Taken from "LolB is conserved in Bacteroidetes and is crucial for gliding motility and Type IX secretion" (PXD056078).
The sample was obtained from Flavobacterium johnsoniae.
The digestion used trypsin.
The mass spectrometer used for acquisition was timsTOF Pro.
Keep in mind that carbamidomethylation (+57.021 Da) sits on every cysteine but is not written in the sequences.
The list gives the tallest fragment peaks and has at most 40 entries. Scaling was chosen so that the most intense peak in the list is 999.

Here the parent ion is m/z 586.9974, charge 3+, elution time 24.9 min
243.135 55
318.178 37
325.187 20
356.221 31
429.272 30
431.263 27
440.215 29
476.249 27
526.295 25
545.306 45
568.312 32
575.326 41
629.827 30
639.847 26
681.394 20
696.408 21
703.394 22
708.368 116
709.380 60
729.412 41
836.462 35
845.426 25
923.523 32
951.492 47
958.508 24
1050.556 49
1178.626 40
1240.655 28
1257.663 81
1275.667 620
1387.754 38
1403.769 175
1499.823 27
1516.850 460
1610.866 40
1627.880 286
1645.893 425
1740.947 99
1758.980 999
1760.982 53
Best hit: IEIKPQVDKYNINGK
Chance of being right: 99%
Next best: none in contention
Mods: none; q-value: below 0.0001; Protein: Adenosylhomocysteinase (ahcY, A5FJK3); Position in protein: 326-340; Neutral mass: 1757.970 Da
Labelled peaks: 318.178 -> y(3)+, 431.263 -> y(4)+, 545.306 -> y(5)+, 708.368 -> y(6)+, 836.462 -> y(7)+, 951.492 -> y(8)+, 476.249 -> y(8)++, 1050.556 -> y(9)+, 1178.626 -> y(10)+, 1275.667 -> y(11)+, 1403.769 -> y(12)+, 1516.850 -> y(13)+, 1645.893 -> y(14)+, 243.135 -> b(2)+, 356.221 -> b(3)+, 923.523 -> b(8)+, 1257.663 -> y(11)-H2O+, 629.827 -> y(11)-NH3++, 1499.823 -> y(13)-NH3+, 1627.880 -> y(14)-H2O+, 1758.980 -> precursor+, 325.187 -> int. PQV, 440.215 -> int. PQVD, 568.312 -> int. PQVDK